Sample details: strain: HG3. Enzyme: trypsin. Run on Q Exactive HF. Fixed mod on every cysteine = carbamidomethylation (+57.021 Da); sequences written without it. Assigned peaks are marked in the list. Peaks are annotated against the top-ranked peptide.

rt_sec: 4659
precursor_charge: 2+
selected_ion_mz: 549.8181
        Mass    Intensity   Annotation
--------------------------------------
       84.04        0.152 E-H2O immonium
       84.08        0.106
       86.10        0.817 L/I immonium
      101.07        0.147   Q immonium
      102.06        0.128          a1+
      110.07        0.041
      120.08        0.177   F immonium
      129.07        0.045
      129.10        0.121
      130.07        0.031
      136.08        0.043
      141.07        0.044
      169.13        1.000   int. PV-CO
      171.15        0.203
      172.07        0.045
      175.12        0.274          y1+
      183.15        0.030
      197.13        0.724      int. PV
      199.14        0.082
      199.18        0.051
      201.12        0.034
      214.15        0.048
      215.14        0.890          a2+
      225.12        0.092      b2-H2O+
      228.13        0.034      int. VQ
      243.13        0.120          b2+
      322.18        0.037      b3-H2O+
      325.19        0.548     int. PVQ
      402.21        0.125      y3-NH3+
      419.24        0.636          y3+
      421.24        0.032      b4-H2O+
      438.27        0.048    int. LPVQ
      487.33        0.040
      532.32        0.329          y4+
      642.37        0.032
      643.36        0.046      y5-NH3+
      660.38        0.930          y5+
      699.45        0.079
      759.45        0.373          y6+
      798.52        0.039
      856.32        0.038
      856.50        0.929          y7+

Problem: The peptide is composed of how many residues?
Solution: 9 amino acid residues.

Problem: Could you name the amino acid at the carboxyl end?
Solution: R, that is, arginine.

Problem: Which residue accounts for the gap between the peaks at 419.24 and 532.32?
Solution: They sit 113.08 apart, and that matches leucine or isoleucine (L/I) (residue mass 113.08).

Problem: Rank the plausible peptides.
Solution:
- ELPVQIPFR (prob. 99%)

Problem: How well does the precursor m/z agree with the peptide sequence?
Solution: The calculated m/z comes out at 549.8189, for an error of -1.5 ppm.